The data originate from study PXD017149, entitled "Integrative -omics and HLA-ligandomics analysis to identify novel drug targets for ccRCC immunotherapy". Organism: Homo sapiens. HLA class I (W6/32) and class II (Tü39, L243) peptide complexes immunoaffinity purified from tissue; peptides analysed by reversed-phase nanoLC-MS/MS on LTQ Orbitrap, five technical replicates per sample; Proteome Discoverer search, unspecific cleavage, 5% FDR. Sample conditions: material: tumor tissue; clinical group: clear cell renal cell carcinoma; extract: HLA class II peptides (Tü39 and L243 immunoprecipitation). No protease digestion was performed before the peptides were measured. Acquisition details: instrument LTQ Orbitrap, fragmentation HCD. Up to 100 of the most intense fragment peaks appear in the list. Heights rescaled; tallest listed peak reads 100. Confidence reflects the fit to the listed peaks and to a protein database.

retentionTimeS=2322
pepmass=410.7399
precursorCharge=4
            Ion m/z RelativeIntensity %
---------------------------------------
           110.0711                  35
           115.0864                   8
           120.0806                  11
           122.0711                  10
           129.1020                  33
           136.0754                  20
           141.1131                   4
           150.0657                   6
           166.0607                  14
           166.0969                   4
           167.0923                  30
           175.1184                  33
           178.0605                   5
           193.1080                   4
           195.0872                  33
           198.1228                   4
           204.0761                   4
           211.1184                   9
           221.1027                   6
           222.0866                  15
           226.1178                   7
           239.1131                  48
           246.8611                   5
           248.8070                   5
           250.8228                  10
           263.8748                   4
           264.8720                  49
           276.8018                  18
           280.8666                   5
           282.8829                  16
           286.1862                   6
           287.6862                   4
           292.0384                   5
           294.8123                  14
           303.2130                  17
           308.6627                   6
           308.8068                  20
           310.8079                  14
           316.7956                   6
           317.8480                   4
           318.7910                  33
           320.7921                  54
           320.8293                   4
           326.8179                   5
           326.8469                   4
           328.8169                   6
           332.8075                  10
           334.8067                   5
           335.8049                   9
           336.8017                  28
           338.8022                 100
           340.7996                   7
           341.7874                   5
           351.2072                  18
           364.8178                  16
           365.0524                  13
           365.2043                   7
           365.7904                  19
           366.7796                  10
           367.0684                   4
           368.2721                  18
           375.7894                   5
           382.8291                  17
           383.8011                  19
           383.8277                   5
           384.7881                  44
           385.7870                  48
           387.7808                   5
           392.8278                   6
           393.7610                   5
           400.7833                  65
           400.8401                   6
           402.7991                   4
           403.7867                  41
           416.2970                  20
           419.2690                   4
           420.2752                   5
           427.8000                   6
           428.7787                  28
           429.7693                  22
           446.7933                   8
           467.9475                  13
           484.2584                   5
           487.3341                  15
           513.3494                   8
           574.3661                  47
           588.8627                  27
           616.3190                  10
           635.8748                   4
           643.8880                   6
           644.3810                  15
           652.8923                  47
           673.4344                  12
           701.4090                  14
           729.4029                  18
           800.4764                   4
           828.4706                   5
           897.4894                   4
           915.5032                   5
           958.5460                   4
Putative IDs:
1. THPQFRSIVSALKR | 0.99
PTMs: none
Elemental formula: C73H122N24O19
Monoisotopic mass: 1638.9318 Da
Explained intensity: 26%
Bond coverage: 10 of 13
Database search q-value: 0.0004
Taxon: Homo sapiens
Neutral mass: 1638.930 Da
Peak assignments:
  110.0711 imm(H)
  120.0806 imm(F)
  175.1184 y_1
  211.1184 a_2
  221.1027 b_2-H2O
  239.1131 b_2
  286.1862 y_2-NH3
  287.6862 y_5++
  303.2130 y_2
  393.7610 y_7++
  416.2970 y_3
  467.9475 y_12+++
  484.2584 b_8++
  487.3341 y_4
  574.3661 y_5
  588.8627 y_10++
  616.3190 int PQFRS
  643.8880 y_11-H2O++
  644.3810 y_11-NH3++
  652.8923 y_11++
  673.4344 y_6
  729.4029 int PQFRSI